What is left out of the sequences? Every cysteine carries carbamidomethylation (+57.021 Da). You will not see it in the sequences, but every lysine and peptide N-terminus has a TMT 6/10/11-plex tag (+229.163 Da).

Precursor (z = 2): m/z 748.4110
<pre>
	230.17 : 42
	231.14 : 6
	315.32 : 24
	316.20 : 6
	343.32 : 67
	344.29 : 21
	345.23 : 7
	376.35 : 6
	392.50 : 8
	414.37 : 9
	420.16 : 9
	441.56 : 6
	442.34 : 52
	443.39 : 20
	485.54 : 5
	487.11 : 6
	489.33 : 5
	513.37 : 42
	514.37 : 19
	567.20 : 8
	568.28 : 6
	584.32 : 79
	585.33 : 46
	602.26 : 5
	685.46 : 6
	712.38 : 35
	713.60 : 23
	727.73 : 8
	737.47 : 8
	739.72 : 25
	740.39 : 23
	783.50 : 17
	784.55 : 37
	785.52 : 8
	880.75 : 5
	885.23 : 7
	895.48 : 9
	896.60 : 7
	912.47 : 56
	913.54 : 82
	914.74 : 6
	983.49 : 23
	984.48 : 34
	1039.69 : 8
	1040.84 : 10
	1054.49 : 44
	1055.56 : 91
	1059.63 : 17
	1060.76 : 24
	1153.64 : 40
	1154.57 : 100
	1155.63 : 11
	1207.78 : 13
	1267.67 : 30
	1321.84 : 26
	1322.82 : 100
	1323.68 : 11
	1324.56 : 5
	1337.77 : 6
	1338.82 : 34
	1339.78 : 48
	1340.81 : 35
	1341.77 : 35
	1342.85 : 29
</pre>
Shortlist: {"LVAAQAEFFDR": "firm, 99%"}
Chemical formula: C66[13C]4H107N16[15N]O19
Calculated monoisotopic mass: 1494.8034 Da
Precursor mass error: +2.7 ppm
Explained intensity: 42%
Protein: non-specific serine/threonine protein kinase (PAPYR_9450, A0ABQ8U8A2)
Position in protein: 701-711
Observed mass: 1494.807 Da
Fragment annotation: 315.32 -> a_1; 343.32 -> b_1; 414.37 -> a_2; 420.16 -> y_3-NH3; 442.34 -> b_2; 443.39 -> b_2 iso1; 485.54 -> a_3; 513.37 -> b_3; 514.37 -> b_3 iso1; 567.20 -> y_4-NH3; 584.32 -> y_4; 712.38 -> b_5; 739.72 -> parent-H2O^2; 740.39 -> parent-NH3^2; 783.50 -> b_6; 784.55 -> y_6; 785.52 -> y_6 iso1; 895.48 -> b_7-NH3 or y_7-NH3; 912.47 -> y_7; 983.49 -> y_8; 1054.49 -> y_9; 1059.63 -> b_8; 1153.64 -> y_10; 1321.84 -> b_10

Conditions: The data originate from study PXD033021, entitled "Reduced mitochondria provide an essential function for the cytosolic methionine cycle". Biological source: Paratrimastix pyriformis. Sample conditions: material: cells; tmt channels: differential centrifugation subcellular fractions (LOPIT). Digest: trypsin. Fragmentation was carried out by CID, with Orbitrap Fusion as the instrument. Fragments were measured at unit resolution, so match them within 0.5 m/z.